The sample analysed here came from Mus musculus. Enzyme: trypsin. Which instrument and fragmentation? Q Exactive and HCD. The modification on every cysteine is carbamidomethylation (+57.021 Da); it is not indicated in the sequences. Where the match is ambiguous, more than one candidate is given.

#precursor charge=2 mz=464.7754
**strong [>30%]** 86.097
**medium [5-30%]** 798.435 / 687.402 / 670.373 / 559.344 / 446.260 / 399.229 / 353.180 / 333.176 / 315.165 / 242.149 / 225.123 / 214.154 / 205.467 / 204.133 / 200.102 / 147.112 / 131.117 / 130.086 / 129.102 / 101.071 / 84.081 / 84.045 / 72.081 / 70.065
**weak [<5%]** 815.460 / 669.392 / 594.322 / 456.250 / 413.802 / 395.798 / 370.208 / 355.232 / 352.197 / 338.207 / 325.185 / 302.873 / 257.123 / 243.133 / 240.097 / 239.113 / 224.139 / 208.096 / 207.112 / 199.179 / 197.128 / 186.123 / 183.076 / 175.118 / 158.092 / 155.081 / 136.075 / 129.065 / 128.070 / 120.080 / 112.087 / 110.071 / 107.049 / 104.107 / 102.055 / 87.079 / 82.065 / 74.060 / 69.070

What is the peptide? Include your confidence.
IQQIIEGK
Confidence in the match: 99%

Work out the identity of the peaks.
84.045: E-18 immonium | 84.081: K-17 immonium | 86.097: L/I immonium | 101.071: Q immonium | 102.055: E immonium | 129.102: y1-18 | 130.086: y1-17 | 147.112: y1 | 186.123: y2-18 | 204.133: y2 | 214.154: a2 | 224.139: b2-18 | 225.123: b2-17 | 242.149: b2 | 243.133: internal IE | 257.123: internal QQ | 315.165: y3-18 | 333.176: y3 | 352.197: b3-18 | 353.180: b3-17 | 355.232: internal QII | 370.208: b3 | 399.229: y7-18^2 | 446.260: y4 | 559.344: y5 | 669.392: y6-18 | 670.373: y6-17 | 687.402: y6 | 798.435: y7-17 | 815.460: y7

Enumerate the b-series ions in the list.
b2 and b3.

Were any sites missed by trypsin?
Missed cleavages: none.